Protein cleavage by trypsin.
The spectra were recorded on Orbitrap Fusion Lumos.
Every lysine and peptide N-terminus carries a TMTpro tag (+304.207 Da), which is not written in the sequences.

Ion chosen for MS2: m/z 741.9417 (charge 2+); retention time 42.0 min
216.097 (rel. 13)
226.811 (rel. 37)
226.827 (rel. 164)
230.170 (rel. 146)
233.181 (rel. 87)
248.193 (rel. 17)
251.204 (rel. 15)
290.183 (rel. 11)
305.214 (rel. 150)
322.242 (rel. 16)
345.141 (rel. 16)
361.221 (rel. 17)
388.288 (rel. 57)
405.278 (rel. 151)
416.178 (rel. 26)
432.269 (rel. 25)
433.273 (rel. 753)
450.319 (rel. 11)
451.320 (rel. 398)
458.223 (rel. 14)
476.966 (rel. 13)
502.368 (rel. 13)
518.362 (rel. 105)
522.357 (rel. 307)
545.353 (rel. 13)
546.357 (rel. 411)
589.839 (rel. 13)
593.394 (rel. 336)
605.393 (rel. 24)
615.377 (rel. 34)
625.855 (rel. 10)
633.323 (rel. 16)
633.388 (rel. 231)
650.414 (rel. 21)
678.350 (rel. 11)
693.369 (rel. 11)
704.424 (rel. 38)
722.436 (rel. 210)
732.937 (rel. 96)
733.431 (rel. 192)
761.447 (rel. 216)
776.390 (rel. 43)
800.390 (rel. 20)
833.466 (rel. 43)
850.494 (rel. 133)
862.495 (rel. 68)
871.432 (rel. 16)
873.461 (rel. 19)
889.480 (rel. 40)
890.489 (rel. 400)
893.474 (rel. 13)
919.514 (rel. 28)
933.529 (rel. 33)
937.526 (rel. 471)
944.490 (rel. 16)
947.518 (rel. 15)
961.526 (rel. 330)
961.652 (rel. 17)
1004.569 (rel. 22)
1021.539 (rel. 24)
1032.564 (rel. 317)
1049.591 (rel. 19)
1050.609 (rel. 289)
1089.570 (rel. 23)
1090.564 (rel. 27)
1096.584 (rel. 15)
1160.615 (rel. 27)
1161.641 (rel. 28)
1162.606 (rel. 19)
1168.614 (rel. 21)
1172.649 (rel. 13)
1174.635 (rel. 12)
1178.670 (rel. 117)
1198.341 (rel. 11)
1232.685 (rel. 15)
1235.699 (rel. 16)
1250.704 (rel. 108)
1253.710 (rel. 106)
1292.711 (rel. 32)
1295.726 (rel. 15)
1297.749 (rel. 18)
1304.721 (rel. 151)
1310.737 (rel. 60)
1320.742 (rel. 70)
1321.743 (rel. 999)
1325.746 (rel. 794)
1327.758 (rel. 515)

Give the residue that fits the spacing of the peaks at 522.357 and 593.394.
The residue mass of alanine (A) is 71.037, which matches the gap of 71.037.

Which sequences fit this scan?
QISQEAAK 99%

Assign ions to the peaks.
216.097 -> int(SQ), 305.214 -> whole tag, 345.141 -> int(SQE), 405.278 -> a1, 416.178 -> int(SQEA), 433.273 -> b1, 451.320 -> y1, 458.223 -> int(ISQE), 518.362 -> a2, 522.357 -> y2, 546.357 -> b2, 593.394 -> y3, 605.393 -> a3, 615.377 -> b3-H2O, 633.388 -> b3, 704.424 -> y4-H2O, 722.436 -> y4, 732.937 -> precursor-H2O^2, 733.431 -> precursor-NH3^2, 761.447 -> b4, 833.466 -> y5-NH3, 850.494 -> y5, 862.495 -> a5, 873.461 -> b5-NH3, 890.489 -> b5, 919.514 -> y6-H2O, 933.529 -> a6, 937.526 -> y6, 961.526 -> b6, 1004.569 -> a7, 1032.564 -> b7, 1050.609 -> y7

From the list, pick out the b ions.
b1, b2, b3, b4, b5, b6 and b7.

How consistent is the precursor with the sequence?
Against the calculated m/z of 741.9422, the error is -0.7 ppm.